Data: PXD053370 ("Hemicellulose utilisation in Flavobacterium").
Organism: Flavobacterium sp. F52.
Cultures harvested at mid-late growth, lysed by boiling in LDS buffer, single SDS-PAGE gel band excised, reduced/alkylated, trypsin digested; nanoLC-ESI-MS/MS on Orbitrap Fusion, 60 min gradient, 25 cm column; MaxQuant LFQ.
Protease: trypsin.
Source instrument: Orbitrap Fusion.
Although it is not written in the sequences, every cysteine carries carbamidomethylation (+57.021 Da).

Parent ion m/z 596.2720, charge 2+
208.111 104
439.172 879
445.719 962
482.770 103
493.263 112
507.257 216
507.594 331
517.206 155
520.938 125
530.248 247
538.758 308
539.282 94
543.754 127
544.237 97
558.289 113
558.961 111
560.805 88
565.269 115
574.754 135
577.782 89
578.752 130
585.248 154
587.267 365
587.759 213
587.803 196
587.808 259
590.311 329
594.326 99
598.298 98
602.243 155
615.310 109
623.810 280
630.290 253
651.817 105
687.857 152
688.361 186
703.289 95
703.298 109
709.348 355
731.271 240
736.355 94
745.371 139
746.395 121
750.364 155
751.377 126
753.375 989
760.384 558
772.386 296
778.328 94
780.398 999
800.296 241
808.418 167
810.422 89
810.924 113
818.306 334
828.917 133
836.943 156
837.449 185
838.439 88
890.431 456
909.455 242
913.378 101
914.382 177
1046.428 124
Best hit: DWHYESLNK
Match confidence: 99%
Could also be: none
Modifications: none
Chemical formula: C54H74N14O17
Mass error: -5.2 ppm
Explained intensity: 40%
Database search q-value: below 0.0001
Neutral mass: 1190.529 Da
Annotation: 439.172 (b3+) | 445.719 (y7++) | 530.248 (y8-NH3++) | 538.758 (y8++) | 587.267 (precursor-H2O++) | 587.759 (precursor-NH3++) | 590.311 (y5+) | 731.271 (b5+) | 736.355 (y6-NH3+) | 753.375 (y6+) | 800.296 (b6-H2O+) | 818.306 (b6+) | 890.431 (y7+) | 913.378 (b7-H2O+)